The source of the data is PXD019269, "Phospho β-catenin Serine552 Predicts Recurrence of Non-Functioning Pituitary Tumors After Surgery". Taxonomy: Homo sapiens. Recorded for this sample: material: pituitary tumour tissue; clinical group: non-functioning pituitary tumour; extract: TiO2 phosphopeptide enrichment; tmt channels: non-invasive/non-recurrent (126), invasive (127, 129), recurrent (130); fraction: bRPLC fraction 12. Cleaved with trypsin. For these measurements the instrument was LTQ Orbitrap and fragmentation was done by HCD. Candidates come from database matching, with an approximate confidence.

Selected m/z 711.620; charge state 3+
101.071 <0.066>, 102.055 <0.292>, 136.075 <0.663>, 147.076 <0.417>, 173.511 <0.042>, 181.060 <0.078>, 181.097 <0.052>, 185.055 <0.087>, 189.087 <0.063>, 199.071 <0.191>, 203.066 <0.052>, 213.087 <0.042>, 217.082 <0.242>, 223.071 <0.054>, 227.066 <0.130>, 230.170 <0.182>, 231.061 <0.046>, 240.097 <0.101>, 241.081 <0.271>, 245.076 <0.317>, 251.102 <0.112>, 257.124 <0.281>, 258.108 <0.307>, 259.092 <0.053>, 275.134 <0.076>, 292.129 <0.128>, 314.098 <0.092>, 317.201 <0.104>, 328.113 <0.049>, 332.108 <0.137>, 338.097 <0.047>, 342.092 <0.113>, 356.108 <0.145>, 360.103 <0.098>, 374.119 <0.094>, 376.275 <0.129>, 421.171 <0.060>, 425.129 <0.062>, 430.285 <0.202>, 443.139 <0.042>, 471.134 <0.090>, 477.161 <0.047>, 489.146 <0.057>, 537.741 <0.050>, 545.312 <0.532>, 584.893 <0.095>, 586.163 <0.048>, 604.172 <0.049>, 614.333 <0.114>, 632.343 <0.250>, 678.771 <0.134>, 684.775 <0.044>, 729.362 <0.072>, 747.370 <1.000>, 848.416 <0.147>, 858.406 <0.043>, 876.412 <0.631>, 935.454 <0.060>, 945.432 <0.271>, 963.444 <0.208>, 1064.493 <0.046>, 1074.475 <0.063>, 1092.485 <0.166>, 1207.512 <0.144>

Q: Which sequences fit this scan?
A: (+229.16)-SLDSDESEDEEDDYQQ 99%

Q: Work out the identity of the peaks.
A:
101.07  imm. Q
102.06  imm. E
136.08  imm. Y
147.08  y1
185.06  DS-H2O internal
189.09  ES-CO internal
199.07  ES-H2O internal
203.07  DS internal
217.08  ES internal
227.07  DE-H2O internal
230.17  whole tag
231.06  DD internal
241.08  EE-H2O internal
245.08  DE internal
257.12  y2-H2O
258.11  y2-NH3
259.09  EE internal
275.13  y2
292.13  YQ internal
314.10  SDE-H2O internal
317.20  b1
332.11  SDE internal
342.09  EDD-H2O internal
356.11  EDE-H2O internal
360.10  EDD internal
374.12  EDE internal
421.17  y3-NH3
430.29  b2
489.15  DEED internal
545.31  b3
614.33  b4-H2O
632.34  b4
729.36  b5-H2O
747.37  b5
848.42  a6
858.41  b6-H2O
876.41  b6
935.45  a7
945.43  b7-H2O
963.44  b7
1064.49  a8
1074.48  b8-H2O
1092.49  b8
1207.51  b9

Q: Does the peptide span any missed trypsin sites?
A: No, none.